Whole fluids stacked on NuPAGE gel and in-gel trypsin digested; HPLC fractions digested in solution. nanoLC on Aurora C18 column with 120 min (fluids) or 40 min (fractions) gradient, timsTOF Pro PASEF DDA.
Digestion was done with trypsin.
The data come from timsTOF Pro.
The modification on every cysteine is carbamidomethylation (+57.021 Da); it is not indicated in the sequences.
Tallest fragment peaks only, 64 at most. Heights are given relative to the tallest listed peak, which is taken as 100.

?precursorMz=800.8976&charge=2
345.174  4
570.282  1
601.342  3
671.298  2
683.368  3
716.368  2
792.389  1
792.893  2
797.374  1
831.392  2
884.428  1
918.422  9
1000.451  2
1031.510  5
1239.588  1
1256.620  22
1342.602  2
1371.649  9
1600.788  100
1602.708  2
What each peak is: 345.174 b3+; 570.282 b5+; 601.342 y5+; 683.368 b6+; 716.368 y6+; 792.389 p-NH3++; 792.893 p-NH3++ iso1; 831.392 y7+; 918.422 y8+; 1000.451 b9+; 1031.510 y9+; 1239.588 y11-NH3+; 1256.620 y11+; 1371.649 y12+; 1600.788 p+
Assignment: TKDPQLSDDQQAVR - high
Formula: C65H109N21O26
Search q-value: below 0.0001
Measured neutral mass: 1599.781 Da
Order not shown by the fragments: T1-K2, P4-Q5, Q10-R14